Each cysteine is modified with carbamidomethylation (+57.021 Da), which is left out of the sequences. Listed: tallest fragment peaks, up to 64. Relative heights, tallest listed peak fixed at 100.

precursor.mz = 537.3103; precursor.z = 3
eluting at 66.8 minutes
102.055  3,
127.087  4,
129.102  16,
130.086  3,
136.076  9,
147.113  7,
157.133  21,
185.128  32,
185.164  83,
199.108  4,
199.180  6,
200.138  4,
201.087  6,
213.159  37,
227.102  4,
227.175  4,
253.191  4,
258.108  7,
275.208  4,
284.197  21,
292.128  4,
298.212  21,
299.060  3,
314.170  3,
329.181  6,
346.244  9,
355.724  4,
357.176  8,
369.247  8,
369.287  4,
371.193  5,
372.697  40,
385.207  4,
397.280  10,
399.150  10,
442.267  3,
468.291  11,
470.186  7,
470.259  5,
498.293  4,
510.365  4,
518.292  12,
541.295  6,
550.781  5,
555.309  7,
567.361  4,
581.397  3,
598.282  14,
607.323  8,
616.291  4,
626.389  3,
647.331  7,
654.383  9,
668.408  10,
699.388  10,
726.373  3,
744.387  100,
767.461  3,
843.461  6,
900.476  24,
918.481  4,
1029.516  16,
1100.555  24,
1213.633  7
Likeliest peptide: VIAIIAEGVPEGDAKK - confident, 99%
Modified residues: none
Calculated monoisotopic mass: 1608.9087 Da
Mass error: +0.2 ppm
Matched intensity: 85%
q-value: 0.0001
Order taken from the database: V1-I2, G12-D13
Ion assignments:
- 102.055: imm(E)
- 129.102: y1-18
- 130.086: y1-17
- 147.113: y1
- 157.133: int. IA-28
- 185.128: int. IA
- 185.164: a2
- 199.108: int. PE-28
- 199.180: int. II-28
- 200.138: int. AK
- 201.087: int. AE
- 213.159: b2
- 227.102: int. PE
- 227.175: int. II
- 258.108: int. AEG
- 275.208: y2
- 284.197: b3
- 298.212: int. IAI
- 314.170: int. IAE
- 346.244: y3
- 357.176: int. AEGV
- 369.247: int. AIIA
- 369.287: a4
- 371.193: int. IAEG
- 372.697: y7^2
- 397.280: b4
- 399.150: int. PEGD
- 470.186: int. PEGDA
- 510.365: b5
- 518.292: y5
- 550.781: y11^2
- 581.397: b6
- 598.282: int. PEGDAK
- 607.323: y12^2
- 647.331: y6
- 699.388: y14^2
- 726.373: y7-18
- 744.387: y7
- 767.461: b8
- 843.461: y8
- 900.476: y9
- 1029.516: y10
- 1100.555: y11
- 1213.633: y12
Looks chimeric with: AGYLTVPPVR (2+), giving b3 292.128, y4 468.291, y5 567.361, y6 668.408

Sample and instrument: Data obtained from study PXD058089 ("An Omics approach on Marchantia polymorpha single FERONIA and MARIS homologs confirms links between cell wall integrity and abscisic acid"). Sample: Marchantia polymorpha. Sample details: run type: fraction series; material: thallus with rhizoids; pooled conditions: Tak-1, Tak-2, Mpfer-1, Mpmri-1; extract: strong cation exchange fractionation; fraction: SCX fraction 7. Peptides were generated by digestion with trypsin. Which instrument and fragmentation? Q Exactive Plus and HCD.